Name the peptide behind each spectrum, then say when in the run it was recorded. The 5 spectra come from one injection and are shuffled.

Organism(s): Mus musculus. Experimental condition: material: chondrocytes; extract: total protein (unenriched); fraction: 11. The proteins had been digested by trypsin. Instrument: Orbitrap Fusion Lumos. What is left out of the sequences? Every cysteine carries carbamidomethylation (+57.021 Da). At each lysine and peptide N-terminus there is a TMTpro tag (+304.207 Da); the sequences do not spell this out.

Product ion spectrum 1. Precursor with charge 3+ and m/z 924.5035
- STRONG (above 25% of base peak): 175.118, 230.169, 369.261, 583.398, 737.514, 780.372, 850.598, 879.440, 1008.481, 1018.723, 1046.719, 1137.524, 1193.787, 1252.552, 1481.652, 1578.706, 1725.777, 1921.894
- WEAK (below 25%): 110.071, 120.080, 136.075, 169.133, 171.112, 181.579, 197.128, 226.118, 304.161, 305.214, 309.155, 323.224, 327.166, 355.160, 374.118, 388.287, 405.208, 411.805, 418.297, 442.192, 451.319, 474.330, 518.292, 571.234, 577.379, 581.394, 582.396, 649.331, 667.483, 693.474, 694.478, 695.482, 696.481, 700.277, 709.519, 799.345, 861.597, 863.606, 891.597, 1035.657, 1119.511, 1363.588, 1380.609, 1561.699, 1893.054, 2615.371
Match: KLPVFPTQDEEVMMLTER
Confidence: 99%
Fragment assignments: {"120.080": "immonium F", "169.133": "PV-CO internal", "175.118": "y1+", "197.128": "PV internal", "304.161": "y2+", "305.214": "whole tag", "309.155": "PTQ-H2O internal", "327.166": "PTQ internal", "369.261": "b1++", "374.118": "DEE internal", "405.208": "y3+", "442.192": "PTQD internal", "474.330": "b3++", "518.292": "y4+", "571.234": "PTQDE internal", "649.331": "y5+", "700.277": "PTQDEE internal", "709.519": "a1+", "737.514": "b1+", "780.372": "y6+", "850.598": "b2+", "879.440": "y7+", "1008.481": "y8+", "1018.723": "a4+", "1046.719": "b4+", "1119.511": "y9-H2O+", "1137.524": "y9+", "1193.787": "b5+", "1252.552": "y10+", "1363.588": "y11-NH3+", "1380.609": "y11+", "1481.652": "y12+", "1578.706": "y13+", "1725.777": "y14+", "1893.054": "b11+", "1921.894": "y16+"}
RT: 105.6 min

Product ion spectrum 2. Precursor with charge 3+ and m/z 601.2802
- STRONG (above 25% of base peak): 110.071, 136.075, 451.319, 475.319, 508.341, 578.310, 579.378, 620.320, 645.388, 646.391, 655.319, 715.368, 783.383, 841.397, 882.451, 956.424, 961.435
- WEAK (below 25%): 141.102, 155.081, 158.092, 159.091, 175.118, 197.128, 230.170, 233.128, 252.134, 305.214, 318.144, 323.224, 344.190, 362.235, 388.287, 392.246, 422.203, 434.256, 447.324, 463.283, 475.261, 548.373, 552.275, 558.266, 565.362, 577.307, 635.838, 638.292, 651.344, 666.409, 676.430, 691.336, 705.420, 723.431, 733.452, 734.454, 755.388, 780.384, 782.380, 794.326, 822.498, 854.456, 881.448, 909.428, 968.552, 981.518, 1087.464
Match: SADHMDWPYGYR
Confidence: 99%
Fragment assignments: {"110.071": "immonium H", "136.075": "immonium Y", "158.092": "y1-NH3+", "159.091": "immonium W", "175.118": "y1+", "305.214": "whole tag", "318.144": "PYG internal", "392.246": "b1+", "463.283": "b2+", "558.266": "y4+", "578.310": "b3+", "638.292": "y5-NH3+", "655.319": "y5+", "715.368": "b4+", "841.397": "y6+", "956.424": "y7+", "961.435": "b6+", "1087.464": "y8+"}
Likely interfering peptide: EGEYVVVGTNK/3 at m/z 601.68, with y1+ 451.319, y2+ 565.362, b3+ 620.320, y3+ 666.409, y4+ 723.431, b4+ 783.383, y5+ 822.498, b5+ 882.451, b6+ 981.518
RT: 68.5 min

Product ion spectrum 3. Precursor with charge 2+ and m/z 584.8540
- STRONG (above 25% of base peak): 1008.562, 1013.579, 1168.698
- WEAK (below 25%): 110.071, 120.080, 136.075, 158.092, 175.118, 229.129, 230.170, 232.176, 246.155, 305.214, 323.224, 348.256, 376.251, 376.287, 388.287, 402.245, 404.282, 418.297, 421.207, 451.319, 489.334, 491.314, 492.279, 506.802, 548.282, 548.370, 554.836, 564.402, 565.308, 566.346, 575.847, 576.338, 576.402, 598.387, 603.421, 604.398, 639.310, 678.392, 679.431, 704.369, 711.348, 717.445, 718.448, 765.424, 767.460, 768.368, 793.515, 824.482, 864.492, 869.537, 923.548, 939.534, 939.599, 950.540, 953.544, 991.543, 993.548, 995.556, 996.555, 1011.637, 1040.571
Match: VSIYGVAR
Confidence: 99%
Fragment assignments: {"136.075": "immonium Y", "158.092": "y1-NH3+", "175.118": "y1+", "229.129": "y2-NH3+", "246.155": "y2+", "305.214": "whole tag", "376.287": "a1+", "402.245": "y4+", "404.282": "b1+", "491.314": "b2+", "548.282": "y5-NH3+", "565.308": "y5+", "575.847": "precursor-H2O++", "576.338": "precursor-NH3++", "576.402": "a3+", "604.398": "b3+", "678.392": "y6+", "765.424": "y7+", "767.460": "b4+", "824.482": "b5+", "923.548": "b6+", "1168.698": "precursor+"}
RT: 69.1 min

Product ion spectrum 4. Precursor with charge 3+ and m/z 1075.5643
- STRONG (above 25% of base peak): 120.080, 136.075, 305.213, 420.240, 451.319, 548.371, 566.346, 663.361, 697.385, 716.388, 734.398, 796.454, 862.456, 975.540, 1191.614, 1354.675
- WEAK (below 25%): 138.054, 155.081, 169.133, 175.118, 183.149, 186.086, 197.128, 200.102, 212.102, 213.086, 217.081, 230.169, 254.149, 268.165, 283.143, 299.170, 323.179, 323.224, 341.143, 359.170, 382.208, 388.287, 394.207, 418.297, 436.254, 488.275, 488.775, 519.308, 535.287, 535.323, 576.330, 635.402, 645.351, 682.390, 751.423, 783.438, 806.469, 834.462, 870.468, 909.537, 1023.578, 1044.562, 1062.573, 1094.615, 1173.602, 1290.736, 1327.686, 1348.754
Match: DVGSAQLSEYFQTFGPVANIVMDK
Confidence: 99%
Fragment assignments: {"120.080": "immonium F", "136.075": "immonium Y", "155.081": "GP internal", "169.133": "PV-CO internal", "186.086": "AN internal", "197.128": "PV internal", "200.102": "AQ internal", "217.081": "SE internal", "254.149": "GPV internal", "268.165": "PVA internal", "299.170": "ANI internal", "305.213": "whole tag", "382.208": "PVAN internal", "420.240": "b1+", "451.319": "y1+", "519.308": "b2+", "566.346": "y2+", "576.330": "b3+", "645.351": "b4-H2O+", "663.361": "b4+", "697.385": "y3+", "716.388": "b5-H2O+", "734.398": "b5+", "796.454": "y4+", "834.462": "a6+", "862.456": "b6+", "909.537": "y5+", "975.540": "b7+", "1023.578": "y6+", "1044.562": "b8-H2O+", "1062.573": "b8+", "1094.615": "y7+", "1173.602": "b9-H2O+", "1191.614": "b9+", "1290.736": "y9+", "1354.675": "b10+"}
RT: 127.9 min

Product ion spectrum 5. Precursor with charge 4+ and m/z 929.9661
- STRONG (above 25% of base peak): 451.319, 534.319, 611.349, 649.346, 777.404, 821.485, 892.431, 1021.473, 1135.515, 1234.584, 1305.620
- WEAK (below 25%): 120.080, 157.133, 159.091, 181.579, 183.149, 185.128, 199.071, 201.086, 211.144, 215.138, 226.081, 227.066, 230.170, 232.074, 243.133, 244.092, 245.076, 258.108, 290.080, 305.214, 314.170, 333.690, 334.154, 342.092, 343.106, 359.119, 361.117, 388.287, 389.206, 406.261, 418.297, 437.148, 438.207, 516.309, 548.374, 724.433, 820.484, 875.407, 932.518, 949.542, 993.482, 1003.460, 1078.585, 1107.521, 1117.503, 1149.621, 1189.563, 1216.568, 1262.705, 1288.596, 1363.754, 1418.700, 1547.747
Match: TQDQDENVALEACEFWLTLAEQPICK
Confidence: 99%
Fragment assignments: {"120.080": "immonium F", "157.133": "AL-CO internal", "159.091": "immonium W", "183.149": "PI-CO internal", "185.128": "AL internal", "201.086": "EA internal", "211.144": "PI internal", "215.138": "LT internal", "227.066": "DE-H2O internal", "232.074": "AC internal", "243.133": "LE internal", "244.092": "QD internal", "245.076": "DE internal", "258.108": "EQ internal", "290.080": "CE internal", "305.214": "whole tag", "314.170": "ALE internal", "334.154": "FW internal", "343.106": "EAC-H2O internal", "359.119": "DQD internal", "361.117": "EAC internal", "406.261": "b1+", "437.148": "CEF internal", "451.319": "y1+", "516.309": "b2-H2O+", "534.319": "b2+", "611.349": "y2+", "649.346": "b3+", "724.433": "y3+", "777.404": "b4+", "821.485": "y4+", "875.407": "b5-NH3+", "892.431": "b5+", "932.518": "y5-NH3+", "949.542": "y5+", "993.482": "a6+", "1003.460": "b6-H2O+", "1021.473": "b6+", "1078.585": "y6+", "1107.521": "a7+", "1117.503": "b7-H2O+", "1135.515": "b7+", "1149.621": "y7+", "1216.568": "b8-H2O+", "1234.584": "b8+", "1262.705": "y8+", "1288.596": "b9-NH3+", "1305.620": "b9+", "1363.754": "y9+", "1418.700": "b10+", "1547.747": "b11+"}
RT: 130.5 min